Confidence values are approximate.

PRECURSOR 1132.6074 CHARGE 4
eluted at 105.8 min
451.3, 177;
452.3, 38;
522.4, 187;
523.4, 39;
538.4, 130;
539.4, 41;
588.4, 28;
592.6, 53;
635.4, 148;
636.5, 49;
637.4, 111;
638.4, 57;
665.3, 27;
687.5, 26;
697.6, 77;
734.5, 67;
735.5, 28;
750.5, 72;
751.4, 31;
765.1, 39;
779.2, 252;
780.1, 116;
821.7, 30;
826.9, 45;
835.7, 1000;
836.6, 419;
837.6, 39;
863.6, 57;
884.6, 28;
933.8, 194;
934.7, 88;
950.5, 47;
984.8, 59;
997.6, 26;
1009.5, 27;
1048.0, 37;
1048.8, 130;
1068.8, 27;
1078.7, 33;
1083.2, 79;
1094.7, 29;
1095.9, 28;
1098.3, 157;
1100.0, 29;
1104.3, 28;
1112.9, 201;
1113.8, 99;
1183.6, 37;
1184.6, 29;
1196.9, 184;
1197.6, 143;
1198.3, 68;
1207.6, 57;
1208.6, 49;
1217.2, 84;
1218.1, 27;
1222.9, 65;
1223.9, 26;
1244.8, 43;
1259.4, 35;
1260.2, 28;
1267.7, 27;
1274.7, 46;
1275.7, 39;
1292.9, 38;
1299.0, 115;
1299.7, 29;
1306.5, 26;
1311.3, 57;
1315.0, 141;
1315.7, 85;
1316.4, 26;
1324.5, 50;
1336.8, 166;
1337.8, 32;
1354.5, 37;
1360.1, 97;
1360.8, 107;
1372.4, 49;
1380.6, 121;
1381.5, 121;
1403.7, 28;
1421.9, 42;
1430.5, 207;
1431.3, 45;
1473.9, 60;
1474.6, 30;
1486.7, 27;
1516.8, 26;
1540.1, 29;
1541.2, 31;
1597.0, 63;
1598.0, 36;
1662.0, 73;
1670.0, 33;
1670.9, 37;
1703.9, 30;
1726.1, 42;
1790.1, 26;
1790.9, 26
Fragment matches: y1 +K(tmtpro) = 451.3; y2 +A = 522.4; y3 +L = 635.4; y4 +V = 734.5; y5 +E = 863.6; y6 +S = 950.5; y7 +Q = 1078.7; y8 +E = 1207.6; y9 +E = 1336.8; y19++ = 1217.2; b6 = 997.6; b8 +GE = 1183.6; b11++ +PLY = 779.2; b12 +I = 1670.0; b12++ = 835.7; b14++ +PV = 933.8; b17++ +TQE = 1112.9; b19++ +PA = 1196.9; y1 M+1 = 452.3; y2 M+1 = 523.4; y3 M+1 = 636.5; y4 M+1 = 735.5; b8 M+1 = 1184.6; y8 M+1 = 1208.6; y9 M+1 = 1337.8; b12 M+1 = 1670.9
Hits:
  (tmtpro)-LTLLHN(deam)GEPLYIPVTQEPAPMTEDLLEEQSEVLAK(tmtpro) (fairly high, 90%)
PTMs: a TMTpro tag on the N-terminus, deamidation on N6 and a TMTpro tag on K35 | Chemical formula: C191[13C]14H330N42[15N]4O65S | Precursor mass error: +0.0 ppm | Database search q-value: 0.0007 | Protein: Rab3 GTPase-activating protein catalytic subunit (RAB3GAP1, Q15042) | Position in protein: 626-660 | Species: Homo sapiens

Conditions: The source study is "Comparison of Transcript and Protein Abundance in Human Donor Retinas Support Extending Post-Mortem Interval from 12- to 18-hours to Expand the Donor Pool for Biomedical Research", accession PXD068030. The sample was prepared from Homo sapiens. Sample details: material: retina (macular punch inferior to fovea); mixed in multiplex: post-mortem interval 12 h and 18 h, 7 donors; fraction: high pH fraction 26% acetonitrile. The proteins had been digested by trypsin. Recorded with CID fragmentation (instrument: Orbitrap Eclipse). Fragment masses are of low resolution, good to about 0.5 m/z.